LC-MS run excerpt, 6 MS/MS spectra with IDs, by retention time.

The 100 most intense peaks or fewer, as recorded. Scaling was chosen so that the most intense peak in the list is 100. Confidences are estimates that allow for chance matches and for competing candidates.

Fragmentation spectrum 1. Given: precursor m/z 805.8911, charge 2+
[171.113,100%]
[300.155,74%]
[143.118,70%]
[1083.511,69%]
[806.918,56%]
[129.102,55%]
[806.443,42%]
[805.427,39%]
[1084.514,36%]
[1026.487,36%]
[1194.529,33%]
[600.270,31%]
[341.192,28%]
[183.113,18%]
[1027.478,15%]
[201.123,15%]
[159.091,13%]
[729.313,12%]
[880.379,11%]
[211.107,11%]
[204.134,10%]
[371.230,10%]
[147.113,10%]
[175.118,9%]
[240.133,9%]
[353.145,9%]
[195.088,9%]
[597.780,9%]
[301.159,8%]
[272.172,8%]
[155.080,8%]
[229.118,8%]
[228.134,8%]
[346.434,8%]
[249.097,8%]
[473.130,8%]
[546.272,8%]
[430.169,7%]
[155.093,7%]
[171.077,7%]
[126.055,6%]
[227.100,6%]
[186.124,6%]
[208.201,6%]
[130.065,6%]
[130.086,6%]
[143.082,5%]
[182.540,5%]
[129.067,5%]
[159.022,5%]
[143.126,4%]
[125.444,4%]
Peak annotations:
ion	m/z
y1	147.113
y2	204.134
y3	341.192
y6	600.270
y7	729.313
y10	1026.487
y11	1083.511
b2	171.113
b3	300.155
y1-H2O	129.102
y1-NH3	130.086
y2-H2O	186.124
y12-NH3	1194.529
y12-NH3++	597.780
a2	143.118
int GP	155.080
int SL-H2O	183.113
int HG	195.088
int SL	201.123
int VE-H2O	211.107
int VQ	228.134
int VE	229.118
b3 13C	301.159
y11 13C	1084.514
Call: AVEVQGPSLESGDHGK picked at isotope +1
Confidence: 0.85
Mods: none | Chemical formula: C67H108N20O26 | Explained intensity: 67% | Source protein: Neuroblast differentiation-associated protein AHNAK (AHNAK, Q09666) | Residues: 288-303 | Precursor neutral mass: 1609.768 Da (M+1 peak)

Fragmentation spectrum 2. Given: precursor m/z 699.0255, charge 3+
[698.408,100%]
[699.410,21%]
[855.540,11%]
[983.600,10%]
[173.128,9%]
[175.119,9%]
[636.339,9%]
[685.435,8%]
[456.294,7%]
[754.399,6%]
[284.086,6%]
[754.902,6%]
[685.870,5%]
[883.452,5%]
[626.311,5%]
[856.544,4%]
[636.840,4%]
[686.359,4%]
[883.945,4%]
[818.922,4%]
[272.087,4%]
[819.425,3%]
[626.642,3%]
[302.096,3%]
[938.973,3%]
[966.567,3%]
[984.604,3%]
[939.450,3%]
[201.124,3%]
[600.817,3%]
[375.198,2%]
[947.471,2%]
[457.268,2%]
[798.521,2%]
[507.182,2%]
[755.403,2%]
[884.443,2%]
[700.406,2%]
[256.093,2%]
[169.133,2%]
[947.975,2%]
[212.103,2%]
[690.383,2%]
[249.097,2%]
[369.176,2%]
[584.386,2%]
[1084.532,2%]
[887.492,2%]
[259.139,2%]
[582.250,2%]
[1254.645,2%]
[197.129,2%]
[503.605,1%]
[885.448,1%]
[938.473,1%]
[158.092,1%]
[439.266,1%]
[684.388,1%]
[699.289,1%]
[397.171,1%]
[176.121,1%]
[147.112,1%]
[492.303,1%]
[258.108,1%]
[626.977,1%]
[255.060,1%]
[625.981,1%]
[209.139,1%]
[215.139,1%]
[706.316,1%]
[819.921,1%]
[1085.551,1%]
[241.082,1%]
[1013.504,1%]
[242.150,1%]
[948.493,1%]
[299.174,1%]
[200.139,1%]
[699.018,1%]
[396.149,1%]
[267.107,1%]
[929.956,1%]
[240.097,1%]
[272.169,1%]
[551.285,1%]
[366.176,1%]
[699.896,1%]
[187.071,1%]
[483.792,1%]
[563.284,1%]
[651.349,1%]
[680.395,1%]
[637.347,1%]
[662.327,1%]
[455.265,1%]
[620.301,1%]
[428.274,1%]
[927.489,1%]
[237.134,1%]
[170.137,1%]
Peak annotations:
ion	m/z
y1	175.119
y3	375.198
y9++	551.285
y10++	600.817
y11++	636.339
y12++	685.870
y13++	754.399
y14++	818.922
y15++	883.452
y16++	947.471
b2	201.124
y1-NH3	158.092
y8-NH3	1013.504
y9-NH3	1084.532
y11-NH3	1254.645
y16-H2O++	938.473
b6-H2O	706.316
a2	173.128
int AVA	242.150
int EHV	366.176
int EEH	396.149
y1 13C	176.121
y11++ 13C	636.840
y11++ 13C2	637.347
y13++ 13C	754.902
y13++ 13C2	755.403
y14++ 13C	819.425
y14++ 13C2	819.921
y16-H2O++ 13C	938.973
y16++ 13C	947.975
Call: SLQEEHVAVAQLREEAER picked at isotope +1
Confidence: 0.90
Mods: none | Chemical formula: C87H144N28O32 | Explained intensity: 26% | Source protein: Plectin (PLEC, Q15149) | Residues: 1732-1749 | Precursor neutral mass: 2094.055 Da (M+1 peak)

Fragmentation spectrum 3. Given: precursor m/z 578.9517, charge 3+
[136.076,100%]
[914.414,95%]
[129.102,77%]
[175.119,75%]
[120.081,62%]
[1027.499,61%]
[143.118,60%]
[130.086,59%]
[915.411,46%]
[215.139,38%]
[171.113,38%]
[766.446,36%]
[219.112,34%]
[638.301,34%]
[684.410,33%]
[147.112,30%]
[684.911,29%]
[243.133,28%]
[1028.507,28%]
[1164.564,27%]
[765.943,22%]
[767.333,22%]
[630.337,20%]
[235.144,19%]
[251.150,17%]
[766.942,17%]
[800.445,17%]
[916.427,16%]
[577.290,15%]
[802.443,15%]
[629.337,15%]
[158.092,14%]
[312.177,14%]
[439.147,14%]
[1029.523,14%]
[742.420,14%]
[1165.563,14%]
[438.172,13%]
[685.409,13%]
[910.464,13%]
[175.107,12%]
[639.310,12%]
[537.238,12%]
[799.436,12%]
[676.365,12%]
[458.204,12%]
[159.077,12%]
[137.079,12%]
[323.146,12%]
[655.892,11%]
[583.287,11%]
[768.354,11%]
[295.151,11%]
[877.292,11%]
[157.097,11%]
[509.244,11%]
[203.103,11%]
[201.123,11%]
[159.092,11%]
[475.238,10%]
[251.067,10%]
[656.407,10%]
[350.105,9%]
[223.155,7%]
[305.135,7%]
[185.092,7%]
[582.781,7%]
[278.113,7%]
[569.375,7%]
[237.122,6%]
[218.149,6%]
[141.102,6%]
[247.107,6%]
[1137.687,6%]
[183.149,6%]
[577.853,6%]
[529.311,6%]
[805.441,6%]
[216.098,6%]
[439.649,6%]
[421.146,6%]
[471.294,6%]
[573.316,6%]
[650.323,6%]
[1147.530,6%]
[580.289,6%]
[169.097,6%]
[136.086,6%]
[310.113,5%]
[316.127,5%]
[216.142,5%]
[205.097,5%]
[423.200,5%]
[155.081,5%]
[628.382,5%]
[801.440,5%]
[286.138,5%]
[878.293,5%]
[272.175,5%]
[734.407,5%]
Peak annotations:
ion	m/z
y1	175.119
y2	312.177
y3	475.238
y4	638.301
y5	767.333
y6	914.414
y7	1027.499
y8	1164.564
y8++	582.781
b2	171.113
y1-NH3	158.092
y2-NH3	295.151
y8-NH3	1147.530
a2	143.118
int AVD	286.138
int GQH	323.146
int DGQH	438.172
F immonium	120.081
Y immonium	136.076
Y immonium 13C	137.079
y8++ 13C	583.287
y4 13C	639.310
y6 13C	915.411
y7 13C	1028.507
y8 13C	1165.563
Call: VAVDGQHLFEYYHR picked at isotope +1
Confidence: 0.90
Mods: none | Chemical formula: C80H112N22O22 | Explained intensity: 44% | Source protein: Galectin-9 (LGALS9, O00182) | Residues: 319-332 | Precursor neutral mass: 1733.833 Da (M+1 peak)

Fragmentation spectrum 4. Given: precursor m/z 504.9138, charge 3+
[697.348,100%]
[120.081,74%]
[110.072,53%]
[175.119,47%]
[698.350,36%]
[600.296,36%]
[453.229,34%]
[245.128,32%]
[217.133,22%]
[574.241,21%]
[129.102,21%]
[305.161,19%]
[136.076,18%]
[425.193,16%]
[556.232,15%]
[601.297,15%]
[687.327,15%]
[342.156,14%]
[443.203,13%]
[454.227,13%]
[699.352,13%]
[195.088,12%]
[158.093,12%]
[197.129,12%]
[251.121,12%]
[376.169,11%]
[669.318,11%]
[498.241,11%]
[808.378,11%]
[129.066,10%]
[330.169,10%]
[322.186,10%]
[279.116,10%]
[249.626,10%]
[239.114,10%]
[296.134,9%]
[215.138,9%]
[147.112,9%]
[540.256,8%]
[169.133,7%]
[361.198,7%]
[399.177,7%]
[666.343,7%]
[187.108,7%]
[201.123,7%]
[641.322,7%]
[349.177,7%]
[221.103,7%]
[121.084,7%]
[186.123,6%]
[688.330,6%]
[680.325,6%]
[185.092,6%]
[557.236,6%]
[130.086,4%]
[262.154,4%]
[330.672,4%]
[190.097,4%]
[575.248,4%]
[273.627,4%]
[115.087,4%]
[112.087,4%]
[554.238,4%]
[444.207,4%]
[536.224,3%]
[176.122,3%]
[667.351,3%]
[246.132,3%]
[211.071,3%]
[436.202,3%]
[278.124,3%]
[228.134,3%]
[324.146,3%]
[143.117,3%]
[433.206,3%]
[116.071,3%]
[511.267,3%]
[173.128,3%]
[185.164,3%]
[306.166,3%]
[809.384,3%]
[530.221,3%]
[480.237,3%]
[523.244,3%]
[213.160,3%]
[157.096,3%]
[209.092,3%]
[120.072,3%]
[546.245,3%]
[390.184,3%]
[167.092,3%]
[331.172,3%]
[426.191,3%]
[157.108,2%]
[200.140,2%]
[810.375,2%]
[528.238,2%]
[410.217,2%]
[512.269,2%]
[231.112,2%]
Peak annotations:
ion	m/z
y1	175.119
y2	322.186
y3	453.229
y4	600.296
y5	697.348
y5++	349.177
b3	342.156
b4	443.203
b5	574.241
b6	687.327
b11++	669.318
y1-H2O	157.108
y1-NH3	158.093
y2-NH3	305.161
y3-NH3	436.202
y5-NH3	680.325
y6-NH3	808.378
b3-H2O	324.146
b4-H2O	425.193
b5-H2O	556.232
a5	546.245
int GH-CO	167.092
int GH	195.088
int PF-CO	217.133
int HT-H2O	221.103
int HT	239.114
int PF	245.128
int FM-CO	251.121
int GHT-H2O	278.124
int FM	279.116
int GHT	296.134
int PFM	376.169
H immonium	110.072
R-NH3 immonium	112.087
F immonium	120.081
F immonium 13C	121.084
y1 13C	176.122
int PF 13C	246.132
y2-NH3 13C	306.166
b4 13C	444.207
b5-H2O 13C	557.236
b5 13C	575.248
y4 13C	601.297
b6 13C	688.330
y5 13C	698.350
y5 13C2	699.352
y6-NH3 13C	809.384
Call: FGHTMLQPFMFR picked at isotope +1
Confidence: 0.90
Mods: none | Chemical formula: C71H102N18O15S2 | Explained intensity: 72% | Source protein: Eosinophil peroxidase (EPX, P11678) | Residues: 472-483 | Precursor neutral mass: 1511.720 Da (M+1 peak)

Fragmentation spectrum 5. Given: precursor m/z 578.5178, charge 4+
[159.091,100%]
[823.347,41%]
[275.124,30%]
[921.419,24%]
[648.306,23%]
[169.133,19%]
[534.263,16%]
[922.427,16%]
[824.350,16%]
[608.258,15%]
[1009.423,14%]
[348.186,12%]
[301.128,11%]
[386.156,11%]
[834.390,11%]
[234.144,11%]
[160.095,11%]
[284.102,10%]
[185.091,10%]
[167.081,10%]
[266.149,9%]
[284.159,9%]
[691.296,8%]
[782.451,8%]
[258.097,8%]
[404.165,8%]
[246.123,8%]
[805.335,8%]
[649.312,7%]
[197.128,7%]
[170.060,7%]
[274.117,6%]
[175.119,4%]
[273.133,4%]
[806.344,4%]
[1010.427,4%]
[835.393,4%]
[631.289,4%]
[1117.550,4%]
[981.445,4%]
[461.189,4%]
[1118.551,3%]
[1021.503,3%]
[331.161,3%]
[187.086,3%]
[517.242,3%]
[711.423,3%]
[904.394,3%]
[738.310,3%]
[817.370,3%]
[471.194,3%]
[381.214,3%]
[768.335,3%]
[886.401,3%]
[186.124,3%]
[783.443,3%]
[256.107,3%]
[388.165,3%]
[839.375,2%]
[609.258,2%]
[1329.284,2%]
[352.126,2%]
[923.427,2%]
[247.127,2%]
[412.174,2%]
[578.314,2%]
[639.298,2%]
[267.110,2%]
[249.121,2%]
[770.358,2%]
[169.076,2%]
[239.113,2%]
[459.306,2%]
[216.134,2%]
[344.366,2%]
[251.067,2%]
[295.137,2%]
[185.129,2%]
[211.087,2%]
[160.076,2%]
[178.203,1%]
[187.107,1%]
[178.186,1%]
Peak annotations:
ion	m/z
y2	234.144
y3	348.186
y4	534.263
y5	648.306
y6	834.390
y7	921.419
y9	1117.550
b2	275.124
b3	404.165
b4	461.189
b5	608.258
b7	823.347
b7++	412.174
b8	1009.423
y2-H2O	216.134
y3-NH3	331.161
y4-NH3	517.242
y5-NH3	631.289
y6-NH3	817.370
y7-NH3	904.394
b3-H2O	386.156
b6-H2O	691.296
b7-H2O	805.335
int PS-H2O	167.081
int PV-CO	169.133
int PS	185.091
int VS	187.107
int PV	197.128
int HE-CO	239.113
int SW-CO	246.123
int FT	249.121
int SW-H2O	256.107
int SPV-H2O	266.149
int HE	267.110
int NW-CO	273.133
int SW	274.117
int SPV	284.159
int NW	301.128
int PSPV	381.214
int HEGF	471.194
int PVSWNW	770.358
W immonium	159.091
W immonium 13C	160.095
int SW-CO 13C	247.127
b5 13C	609.258
y5 13C	649.312
b7-H2O 13C	806.344
b7 13C	824.350
y6 13C	835.393
y7 13C	922.427
y7 13C2	923.427
b8 13C	1010.427
y9 13C	1118.551
Call: HHEGFTNWPSPVSWNWNSK picked at isotope +1
Confidence: 0.90
Mods: none | Chemical formula: C107H140N30O29 | Explained intensity: 85% | Source protein: Tissue alpha-L-fucosidase (FUCA1, P04066) | Residues: 138-156 | Precursor neutral mass: 2310.042 Da (M+1 peak)

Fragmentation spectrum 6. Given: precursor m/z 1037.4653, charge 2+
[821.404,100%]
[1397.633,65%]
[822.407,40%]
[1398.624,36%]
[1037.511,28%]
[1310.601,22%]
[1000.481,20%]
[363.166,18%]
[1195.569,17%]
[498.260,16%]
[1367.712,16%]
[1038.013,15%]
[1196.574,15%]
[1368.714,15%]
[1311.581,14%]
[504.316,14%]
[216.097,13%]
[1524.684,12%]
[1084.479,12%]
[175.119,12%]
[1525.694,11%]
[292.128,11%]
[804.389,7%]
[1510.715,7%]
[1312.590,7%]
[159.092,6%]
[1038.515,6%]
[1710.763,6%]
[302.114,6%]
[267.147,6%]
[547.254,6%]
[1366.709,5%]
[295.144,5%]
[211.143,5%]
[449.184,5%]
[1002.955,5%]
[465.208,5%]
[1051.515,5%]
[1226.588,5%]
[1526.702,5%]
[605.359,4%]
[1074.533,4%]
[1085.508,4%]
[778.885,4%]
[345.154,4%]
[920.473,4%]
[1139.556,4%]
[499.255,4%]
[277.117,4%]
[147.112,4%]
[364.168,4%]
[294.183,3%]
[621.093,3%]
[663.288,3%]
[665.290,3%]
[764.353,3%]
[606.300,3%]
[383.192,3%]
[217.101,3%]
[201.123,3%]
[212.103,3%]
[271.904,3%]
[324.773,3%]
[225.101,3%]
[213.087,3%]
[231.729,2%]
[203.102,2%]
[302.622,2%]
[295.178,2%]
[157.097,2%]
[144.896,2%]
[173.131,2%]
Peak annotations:
ion	m/z
y1	175.119
y3	498.260
y6	821.404
y7	920.473
y8	1051.515
y10	1195.569
y11	1310.601
y13	1524.684
y14	1710.763
b2	216.097
b3	363.166
b3-H2O	345.154
int VPP	294.183
int WD	302.114
int FWD	449.184
W immonium	159.092
b2 13C	217.101
b3 13C	364.168
y6 13C	822.407
y10 13C	1196.574
y13 13C	1525.694
y13 13C2	1526.702
Call: NTFWDVDGSMVPPEWHR picked at isotope +1
Confidence: 0.90
Mods: none | Chemical formula: C94H129N25O27S | Explained intensity: 45% | Source protein: NADH dehydrogenase [ubiquinone] 1 alpha subcomplex subunit 12 (NDUFA12, Q9UI09) | Residues: 72-88 | Precursor neutral mass: 2072.916 Da (M+1 peak)

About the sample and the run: Origin (species): Homo sapiens. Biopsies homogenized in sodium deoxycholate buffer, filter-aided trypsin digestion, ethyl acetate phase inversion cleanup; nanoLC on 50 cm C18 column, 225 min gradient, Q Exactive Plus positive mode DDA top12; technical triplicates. Digestion was done with trypsin. The technique used to fragment the peptides was HCD.